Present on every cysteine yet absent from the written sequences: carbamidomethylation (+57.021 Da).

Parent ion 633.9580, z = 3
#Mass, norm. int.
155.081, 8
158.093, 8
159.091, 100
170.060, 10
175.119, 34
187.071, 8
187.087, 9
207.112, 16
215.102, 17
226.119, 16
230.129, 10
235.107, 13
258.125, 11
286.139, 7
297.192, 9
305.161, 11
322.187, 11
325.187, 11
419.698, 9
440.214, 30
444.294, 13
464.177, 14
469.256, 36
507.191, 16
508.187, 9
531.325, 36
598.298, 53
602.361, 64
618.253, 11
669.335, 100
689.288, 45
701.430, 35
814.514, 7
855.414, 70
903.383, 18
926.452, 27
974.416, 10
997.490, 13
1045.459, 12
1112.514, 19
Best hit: YANDPGAVDAAWAEFFR
Est. probability: 0.99
Elemental formula: C88H118N22O26
Precursor error: -3.5 ppm
Share of listed intensity explained: 78%
Bond coverage: 13 of 16
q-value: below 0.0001
Residues the ladder does not order: Y1-A2, N3-D4, P5-G6
Peak identities:
175.119  y1
322.187  y2
469.256  y3
598.298  y4
669.335  y5
855.414  y6
926.452  y7
997.490  y8
1112.514  y9
235.107  b2
464.177  b4
618.253  b6
689.288  b7
903.383  b9
974.416  b10
1045.459  b11
158.093  y1-NH3
305.161  y2-NH3
419.698  y6-NH3²⁺
207.112  a2
155.081  internal-PG
187.071  internal-DA
215.102  internal-VD
226.119  internal-PGA
230.129  internal-AW-CO
258.125  internal-AW
286.139  internal-AVD
325.187  internal-PGAV
440.214  internal-PGAVD
159.091  immonium W

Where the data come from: Species listed for the study: Alteromonas macleodii and Ruegeria pomeroyi DSS-3. Proteolytic enzyme: trypsin. The data come from Orbitrap Fusion.